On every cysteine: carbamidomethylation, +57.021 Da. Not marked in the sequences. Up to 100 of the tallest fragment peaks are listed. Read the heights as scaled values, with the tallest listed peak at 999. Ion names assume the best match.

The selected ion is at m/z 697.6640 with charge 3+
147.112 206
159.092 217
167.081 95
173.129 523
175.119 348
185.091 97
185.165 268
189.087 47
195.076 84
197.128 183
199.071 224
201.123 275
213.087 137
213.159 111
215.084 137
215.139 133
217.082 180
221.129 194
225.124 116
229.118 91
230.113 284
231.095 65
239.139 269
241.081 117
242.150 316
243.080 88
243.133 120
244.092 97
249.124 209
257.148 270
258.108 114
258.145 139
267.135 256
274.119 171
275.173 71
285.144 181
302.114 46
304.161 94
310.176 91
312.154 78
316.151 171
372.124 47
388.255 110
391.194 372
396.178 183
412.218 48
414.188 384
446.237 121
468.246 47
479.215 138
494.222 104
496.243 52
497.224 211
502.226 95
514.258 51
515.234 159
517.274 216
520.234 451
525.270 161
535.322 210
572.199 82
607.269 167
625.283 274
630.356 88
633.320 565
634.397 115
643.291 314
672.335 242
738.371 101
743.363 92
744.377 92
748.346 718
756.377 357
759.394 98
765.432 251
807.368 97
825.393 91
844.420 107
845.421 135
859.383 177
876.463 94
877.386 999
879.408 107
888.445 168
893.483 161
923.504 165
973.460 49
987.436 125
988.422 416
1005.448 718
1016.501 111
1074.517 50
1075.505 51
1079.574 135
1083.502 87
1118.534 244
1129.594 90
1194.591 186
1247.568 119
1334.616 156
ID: not identified
Measured neutral mass: 2089.970 Da

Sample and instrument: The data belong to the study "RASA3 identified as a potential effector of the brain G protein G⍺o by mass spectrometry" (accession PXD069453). Sample organism: Mus musculus. Experimental condition: material: whole brain lysate immunoprecipitate; treatment: anti-Gαo IP, GDP; dose: 100 µM nucleotide; extract: gel plug in-gel tryptic digest. The protease here was trypsin. Precursors were fragmented using HCD; instrument: Q Exactive Plus.